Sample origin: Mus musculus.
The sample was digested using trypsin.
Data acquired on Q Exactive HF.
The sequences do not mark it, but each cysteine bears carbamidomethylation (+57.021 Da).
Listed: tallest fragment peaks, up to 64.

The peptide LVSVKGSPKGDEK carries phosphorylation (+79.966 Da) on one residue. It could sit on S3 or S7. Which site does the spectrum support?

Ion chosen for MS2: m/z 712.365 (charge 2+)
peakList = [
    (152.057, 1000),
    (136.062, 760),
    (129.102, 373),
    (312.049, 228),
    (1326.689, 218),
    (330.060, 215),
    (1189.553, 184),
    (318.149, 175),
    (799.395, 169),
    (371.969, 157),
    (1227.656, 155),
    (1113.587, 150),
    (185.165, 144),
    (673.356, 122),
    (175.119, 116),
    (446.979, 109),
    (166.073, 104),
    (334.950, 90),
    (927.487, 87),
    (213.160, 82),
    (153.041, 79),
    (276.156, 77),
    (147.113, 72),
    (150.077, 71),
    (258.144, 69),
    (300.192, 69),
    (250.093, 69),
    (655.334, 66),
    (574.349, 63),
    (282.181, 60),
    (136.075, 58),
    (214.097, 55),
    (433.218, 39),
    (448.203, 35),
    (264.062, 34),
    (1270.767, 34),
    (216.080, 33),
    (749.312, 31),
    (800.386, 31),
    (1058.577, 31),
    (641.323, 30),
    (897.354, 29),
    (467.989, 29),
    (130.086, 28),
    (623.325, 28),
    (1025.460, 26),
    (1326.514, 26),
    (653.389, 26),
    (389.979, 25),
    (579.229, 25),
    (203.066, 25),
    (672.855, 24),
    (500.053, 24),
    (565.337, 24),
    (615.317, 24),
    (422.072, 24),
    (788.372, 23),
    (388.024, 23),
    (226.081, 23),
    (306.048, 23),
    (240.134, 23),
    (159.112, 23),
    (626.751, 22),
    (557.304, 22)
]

The ion evidence from b3 at 300.192 and y9 at 1025.460 matches a modified S7 and not a modification on S3. LVSVKGS(+79.97)PKGDEK, modified at S7.

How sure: high
Explained peaks: 129.102 -> y1-H2O | 799.395 -> y8-H3PO4 | 1113.587 -> y11-H3PO4 | 185.165 -> a2 | 673.356 -> y6 | 927.487 -> y9-H3PO4 | 213.160 -> b2 | 276.156 -> y2 | 147.113 -> y1 | 258.144 -> y2-H2O | 300.192 -> b3 | 655.334 -> y6-H2O | 282.181 -> b3-H2O | 448.203 -> y4 | 130.086 -> y1-NH3 | 1025.460 -> y9 | 653.389 -> b7-H3PO4 | 557.304 -> y11-H3PO4++